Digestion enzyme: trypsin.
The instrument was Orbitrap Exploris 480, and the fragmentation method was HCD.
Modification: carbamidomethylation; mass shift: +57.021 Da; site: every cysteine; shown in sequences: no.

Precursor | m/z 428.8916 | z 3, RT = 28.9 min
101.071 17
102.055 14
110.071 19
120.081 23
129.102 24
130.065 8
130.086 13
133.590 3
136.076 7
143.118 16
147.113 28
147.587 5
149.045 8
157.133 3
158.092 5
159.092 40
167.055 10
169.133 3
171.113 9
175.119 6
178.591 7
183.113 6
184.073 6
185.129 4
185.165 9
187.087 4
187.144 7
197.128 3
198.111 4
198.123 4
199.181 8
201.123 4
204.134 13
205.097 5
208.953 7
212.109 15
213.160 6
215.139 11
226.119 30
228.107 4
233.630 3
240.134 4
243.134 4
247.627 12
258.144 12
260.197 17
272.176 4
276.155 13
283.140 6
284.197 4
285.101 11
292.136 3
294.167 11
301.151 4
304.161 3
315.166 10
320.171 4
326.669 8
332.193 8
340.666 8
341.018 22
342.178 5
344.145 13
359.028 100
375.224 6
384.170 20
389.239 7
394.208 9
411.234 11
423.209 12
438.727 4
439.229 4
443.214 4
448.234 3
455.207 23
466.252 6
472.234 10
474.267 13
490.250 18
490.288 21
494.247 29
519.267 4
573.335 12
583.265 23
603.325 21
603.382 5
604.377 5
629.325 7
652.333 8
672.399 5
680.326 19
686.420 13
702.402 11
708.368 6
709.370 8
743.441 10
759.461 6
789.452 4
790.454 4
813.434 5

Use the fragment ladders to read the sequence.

The precursor sits at m/z 428.8916 with charge 3+, so the neutral mass is 1283.653 Da.

y-ion series, C-terminus onward, starting at 19.018 (water plus a proton):
y1 147.113: +128.095 = K
y2 260.197: +113.084 = L/I
y3 375.224: +115.027 = D
y4 490.250: +115.026 = D
y6 702.402: +212.152 = possibly L/I + V (order not shown)
Subtracting the last y ion from MH+: 582.26 = a stretch that the mass alone does not identify

Stepping through the b ions from the N-terminus, beginning from a proton (1.007):
b2 285.101: +284.094 = possibly H + M(+15.99) (order not shown)
b3 384.170: +99.069 = V
b4 455.207: +71.037 = A
b5 583.265: +128.058 = Q

The steps fix [284.094]VAQ[212.152]DDLK, where a mass stands for residues that they leave open. I and L are not distinguished.

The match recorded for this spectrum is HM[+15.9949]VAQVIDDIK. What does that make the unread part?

Gap 284.094 -> HM[+15.9949] (284.094)
Gap 212.152 -> VI (212.152)
The whole peptide comes to 1283.654 Da, against 1283.653 measured.

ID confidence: secure, 99%
Annotation:
m/z 147.113: y1
m/z 260.197: y2
m/z 375.224: y3
m/z 490.250: y4
m/z 702.402: y6
m/z 285.101: b2
m/z 384.170: b3
m/z 455.207: b4
m/z 228.107: b4^2
m/z 583.265: b5
m/z 292.136: b5^2
m/z 129.102: y1-H2O
m/z 130.086: y1-NH3
m/z 813.434: y7-NH3
m/z 320.171: b3-CH4SO
m/z 519.267: b5-CH4SO
m/z 344.145: IDD internal
m/z 443.214: VIDD internal
m/z 101.071: imm Q
m/z 110.071: imm H
Further peaks fit a co-eluting peptide: RHEAWITLEK, 3+, precursor 428.23. Ions: y2 276.155, b2 294.167, y3 389.239, b3 423.209, y4 490.288, b4 494.247, b5 680.326, y6 789.452